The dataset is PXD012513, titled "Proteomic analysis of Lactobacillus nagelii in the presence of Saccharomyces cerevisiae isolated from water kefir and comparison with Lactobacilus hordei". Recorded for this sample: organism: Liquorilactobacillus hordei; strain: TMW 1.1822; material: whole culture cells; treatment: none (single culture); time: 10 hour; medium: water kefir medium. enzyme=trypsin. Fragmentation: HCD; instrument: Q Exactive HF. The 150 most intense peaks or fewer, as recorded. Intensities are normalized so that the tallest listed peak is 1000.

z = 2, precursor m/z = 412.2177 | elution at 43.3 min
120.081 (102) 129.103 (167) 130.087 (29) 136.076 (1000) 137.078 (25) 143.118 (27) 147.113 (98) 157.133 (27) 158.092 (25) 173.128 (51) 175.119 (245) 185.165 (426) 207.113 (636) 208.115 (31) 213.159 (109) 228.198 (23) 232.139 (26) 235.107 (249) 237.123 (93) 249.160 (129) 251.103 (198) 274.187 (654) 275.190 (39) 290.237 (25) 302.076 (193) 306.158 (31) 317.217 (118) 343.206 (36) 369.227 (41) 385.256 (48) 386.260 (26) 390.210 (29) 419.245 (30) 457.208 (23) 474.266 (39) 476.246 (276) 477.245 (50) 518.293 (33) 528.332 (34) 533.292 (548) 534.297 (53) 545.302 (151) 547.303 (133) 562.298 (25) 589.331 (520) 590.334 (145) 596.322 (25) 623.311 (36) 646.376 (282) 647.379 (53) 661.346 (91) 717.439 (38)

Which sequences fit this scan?
AYLSDVR
ID confidence: 90%
Runners-up: -

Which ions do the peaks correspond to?
imm. Y at 136.076 | imm. Y iso1 at 137.078 | y1-NH3 at 158.092 | y1 at 175.119 | a2 at 207.113 | a2 iso1 at 208.115 | b2 at 235.107 | y2 at 274.187 | y2 iso1 at 275.190 | y4 at 476.246 | y5 at 589.331 | y5 iso1 at 590.334

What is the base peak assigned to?
m/z 136.076 is assigned as imm. Y, that is, the immonium ion of tyrosine.